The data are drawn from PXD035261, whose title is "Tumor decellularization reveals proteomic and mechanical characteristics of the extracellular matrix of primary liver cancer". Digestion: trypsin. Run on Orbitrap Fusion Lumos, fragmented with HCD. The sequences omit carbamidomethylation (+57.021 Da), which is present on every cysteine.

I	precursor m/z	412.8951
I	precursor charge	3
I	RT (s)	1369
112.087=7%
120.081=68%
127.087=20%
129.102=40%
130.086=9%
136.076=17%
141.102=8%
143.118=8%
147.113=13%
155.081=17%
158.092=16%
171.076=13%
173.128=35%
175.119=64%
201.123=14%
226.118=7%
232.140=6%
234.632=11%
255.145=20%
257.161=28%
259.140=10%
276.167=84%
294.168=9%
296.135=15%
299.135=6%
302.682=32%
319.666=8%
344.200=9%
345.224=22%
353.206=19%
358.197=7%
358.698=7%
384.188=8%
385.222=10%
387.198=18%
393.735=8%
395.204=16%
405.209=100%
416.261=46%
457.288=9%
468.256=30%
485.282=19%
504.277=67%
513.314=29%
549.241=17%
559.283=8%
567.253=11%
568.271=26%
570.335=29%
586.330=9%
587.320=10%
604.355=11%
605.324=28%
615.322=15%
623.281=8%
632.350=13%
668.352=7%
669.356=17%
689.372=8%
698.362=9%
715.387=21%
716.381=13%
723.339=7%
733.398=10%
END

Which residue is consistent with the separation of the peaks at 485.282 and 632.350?
The observed gap, 147.068, agrees with the residue mass of phenylalanine (F), 147.068.

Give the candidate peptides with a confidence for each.
* KRAEFTVETR, probability 0.99

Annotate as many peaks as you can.
  175.119 y1
  276.167 y2
  405.209 y3
  504.277 y4
  605.324 y5
  485.282 b4
  632.350 b5
  733.398 b6
  158.092 y1-NH3
  259.140 y2-NH3
  387.198 y3-H2O
  468.256 b4-NH3
  234.632 b4-NH3++
  615.322 b5-NH3
  715.387 b6-H2O
  358.197 b6-H2O++
  457.288 a4
  604.355 a5
  173.128 int. TV-CO
  201.123 int. TV
  112.087 Imm-R-NH3
  120.081 Imm-F